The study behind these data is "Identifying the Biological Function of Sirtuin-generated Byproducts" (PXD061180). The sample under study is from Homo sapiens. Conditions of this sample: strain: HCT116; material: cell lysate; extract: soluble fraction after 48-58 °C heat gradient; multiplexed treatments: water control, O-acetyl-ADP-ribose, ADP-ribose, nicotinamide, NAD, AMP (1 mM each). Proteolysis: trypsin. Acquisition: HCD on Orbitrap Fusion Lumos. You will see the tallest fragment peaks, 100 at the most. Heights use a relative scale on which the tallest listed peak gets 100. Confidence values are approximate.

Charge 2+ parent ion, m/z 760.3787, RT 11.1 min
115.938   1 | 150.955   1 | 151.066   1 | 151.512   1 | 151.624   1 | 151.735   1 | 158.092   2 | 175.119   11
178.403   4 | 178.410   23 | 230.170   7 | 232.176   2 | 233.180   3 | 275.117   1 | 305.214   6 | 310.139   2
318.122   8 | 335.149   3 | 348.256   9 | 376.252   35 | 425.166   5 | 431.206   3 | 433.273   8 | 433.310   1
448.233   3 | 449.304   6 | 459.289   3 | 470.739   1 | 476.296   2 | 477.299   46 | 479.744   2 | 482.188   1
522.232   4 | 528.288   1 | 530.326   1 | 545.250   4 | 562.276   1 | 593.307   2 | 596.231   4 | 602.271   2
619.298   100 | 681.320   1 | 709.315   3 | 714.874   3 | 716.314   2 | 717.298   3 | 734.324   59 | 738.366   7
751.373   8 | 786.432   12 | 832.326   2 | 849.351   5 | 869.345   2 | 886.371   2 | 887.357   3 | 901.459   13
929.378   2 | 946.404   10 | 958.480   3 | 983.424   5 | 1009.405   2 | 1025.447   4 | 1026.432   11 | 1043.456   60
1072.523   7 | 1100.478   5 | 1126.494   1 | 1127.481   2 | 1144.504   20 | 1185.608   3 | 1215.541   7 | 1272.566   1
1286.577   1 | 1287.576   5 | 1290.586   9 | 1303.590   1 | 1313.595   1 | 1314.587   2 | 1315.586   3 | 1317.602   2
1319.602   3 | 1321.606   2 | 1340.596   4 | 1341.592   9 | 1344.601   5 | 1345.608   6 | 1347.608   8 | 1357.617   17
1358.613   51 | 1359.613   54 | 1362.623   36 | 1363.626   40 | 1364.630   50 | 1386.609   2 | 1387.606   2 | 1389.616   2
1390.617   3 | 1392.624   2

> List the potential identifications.
  (tmtpro)-ATPPDDGNLC(cam)R 0.99

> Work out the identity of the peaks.
175.119	y1
335.149	y2
448.233	y3
562.276	y4
619.298	y5
734.324	y6
849.351	y7
946.404	y8
1043.456	y9
522.232	y9++
1144.504	y10
376.252	b1
477.299	b2
786.432	b5
901.459	b6
958.480	b7
1072.523	b8
1185.608	b9
158.092	y1-NH3
318.122	y2-NH3
431.206	y3-NH3
545.250	y4-NH3
602.271	y5-NH3
716.314	y6-H2O
717.298	y6-NH3
832.326	y7-NH3
929.378	y8-NH3
1025.447	y9-H2O
1026.432	y9-NH3
1126.494	y10-H2O
1127.481	y10-NH3
459.289	b2-H2O
348.256	a1
449.304	a2
751.373	precursor-H2O++
310.139	int(PPD)
425.166	int(PPDD)
482.188	int(PPDDG)
596.231	int(PPDDGN)
305.214	intact tag

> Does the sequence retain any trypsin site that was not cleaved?
Zero.

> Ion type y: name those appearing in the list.
y1, y2, y3, y4, y5, y6, y7, y8, y9 and y10.